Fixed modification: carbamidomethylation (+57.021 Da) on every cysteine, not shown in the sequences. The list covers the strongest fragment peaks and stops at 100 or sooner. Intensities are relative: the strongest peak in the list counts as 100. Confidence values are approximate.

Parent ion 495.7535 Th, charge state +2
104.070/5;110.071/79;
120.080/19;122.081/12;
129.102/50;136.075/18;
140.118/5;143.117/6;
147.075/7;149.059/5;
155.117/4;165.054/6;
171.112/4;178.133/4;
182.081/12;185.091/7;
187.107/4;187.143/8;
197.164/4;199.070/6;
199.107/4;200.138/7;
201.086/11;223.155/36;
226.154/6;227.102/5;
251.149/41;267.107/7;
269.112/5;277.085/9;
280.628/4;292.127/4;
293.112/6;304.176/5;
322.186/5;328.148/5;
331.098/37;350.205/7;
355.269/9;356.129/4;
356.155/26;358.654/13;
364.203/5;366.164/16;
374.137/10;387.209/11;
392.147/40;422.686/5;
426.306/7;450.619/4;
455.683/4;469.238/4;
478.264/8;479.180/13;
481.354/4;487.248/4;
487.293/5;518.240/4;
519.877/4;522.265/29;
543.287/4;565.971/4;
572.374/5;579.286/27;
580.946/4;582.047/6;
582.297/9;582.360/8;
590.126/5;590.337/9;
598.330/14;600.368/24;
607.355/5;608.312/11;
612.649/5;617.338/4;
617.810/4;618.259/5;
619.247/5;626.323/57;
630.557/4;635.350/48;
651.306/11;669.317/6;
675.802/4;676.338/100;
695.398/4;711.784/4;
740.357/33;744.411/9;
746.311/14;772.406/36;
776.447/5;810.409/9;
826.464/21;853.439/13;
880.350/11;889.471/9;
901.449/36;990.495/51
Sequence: HLAEAIHEA
Estimated probability: 50%
Could also be: HLEAAIHEA (prob. 25%)
Two adjacent residues could be the other way round.
Precursor neutral mass: 989.492 Da
Marked peaks for the leading candidate:
110.071,imm. H
201.086,y2-H2O
223.155,a2
251.149,b2
304.176,b3-H2O
322.186,b3
356.155,y3
469.238,y4
522.265,b5
607.355,a6
617.338,b6-H2O
635.350,b6
651.306,y6-H2O
669.317,y6
740.357,y7
744.411,a7
772.406,b7
853.439,y8
901.449,b8
990.495,precursor

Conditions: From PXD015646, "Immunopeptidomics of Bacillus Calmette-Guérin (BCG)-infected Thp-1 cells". Recorded for this sample: organism: Homo sapiens infected with Mycobacterium bovis BCG; strain: THP-1; material: macrophage-like cells (PMA-differentiated); treatment: infection with BCG-GFP; extract: HLA class I-bound peptides (W6/32 immunoprecipitation); fraction: pooled odd HPLC fractions. No protease was used to prepare these peptides. Run on Orbitrap Fusion Lumos.